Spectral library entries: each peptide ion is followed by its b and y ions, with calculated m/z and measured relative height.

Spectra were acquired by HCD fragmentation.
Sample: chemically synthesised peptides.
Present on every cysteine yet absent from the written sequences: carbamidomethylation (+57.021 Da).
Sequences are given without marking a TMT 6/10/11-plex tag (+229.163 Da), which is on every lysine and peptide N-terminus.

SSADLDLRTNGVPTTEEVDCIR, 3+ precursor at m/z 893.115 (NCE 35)
175.119 / 21 (y1)
317.202 / 5 (b1)
404.234 / 3 (b2)
448.234 / 31 (y3)
475.271 / 3 (b3)
544.301 / 5 (b8++)
590.298 / 26 (b4)
662.329 / 5 (y5)
680.357 / 5 (b11++)
703.382 / 8 (b5)
729.891 / 13 (b12++)
791.372 / 8 (y6)
818.409 / 72 (b6)
828.941 / 5 (b14++)
879.465 / 5 (b15++)
930.468 / 100 (y16++)
943.987 / 5 (b16++)
1008.508 / 10 (b17++)
1044.523 / 13 (y18++)
1058.042 / 3 (b18++)
1115.555 / 10 (b19++)
1219.562 / 28 (y10)
1252.113 / 5 (b21++)
1375.652 / 3 (y12)

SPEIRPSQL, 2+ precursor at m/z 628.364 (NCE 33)
132.102 / 3 (y1)
260.160 / 7 (y2)
317.202 / 100 (b1)
347.193 / 2 (y3)
406.745 / 53 (b5++)
444.245 / 30 (y4)
455.271 / 1 (b6++)
470.267 / 3 (y8++)
498.787 / 8 (b7++)
543.298 / 96 (b3)
562.817 / 29 (b8++)
600.346 / 12 (y5)
656.382 / 18 (b4)
713.430 / 76 (y6)
812.483 / 6 (b5)
842.473 / 1 (y7)
939.526 / 61 (y8)

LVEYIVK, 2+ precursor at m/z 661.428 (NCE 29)
343.254 / 95 (b1)
376.276 / 100 (y1)
442.323 / 48 (b2)
475.344 / 19 (y2)
571.365 / 49 (b3)
588.428 / 18 (y3)
751.492 / 24 (y4)
847.513 / 53 (b5)
880.534 / 64 (y5)
946.581 / 22 (b6)
979.603 / 86 (y6)

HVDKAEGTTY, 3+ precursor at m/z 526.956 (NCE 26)
182.081 / 32 (y1)
283.129 / 30 (y2)
291.166 / 3 (b3++)
367.229 / 4 (b1)
384.177 / 1 (y3)
466.298 / 1 (b2)
469.795 / 8 (b4++)
505.313 / 18 (b5++)
569.835 / 42 (b6++)
570.241 / 1 (y5)
581.324 / 5 (b3)
598.345 / 44 (b7++)
648.869 / 100 (b8++)
699.393 / 76 (b9++)
998.536 / 2 (y7)

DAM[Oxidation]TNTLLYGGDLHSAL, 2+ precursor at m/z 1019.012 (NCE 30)
345.197 / 37 (b1)
416.234 / 8 (b2)
427.230 / 75 (y4)
540.314 / 32 (y5)
563.270 / 9 (b3)
769.384 / 41 (y8)
874.430 / 100 (b14++)
879.408 / 20 (b6)
917.946 / 92 (b15++)
932.447 / 34 (y9)
953.464 / 55 (b16++)
992.492 / 51 (b7)
1045.531 / 15 (y10)
1105.576 / 63 (b8)
1158.615 / 10 (y11)
1268.639 / 40 (b9)
1497.709 / 33 (b12)
1610.793 / 36 (b13)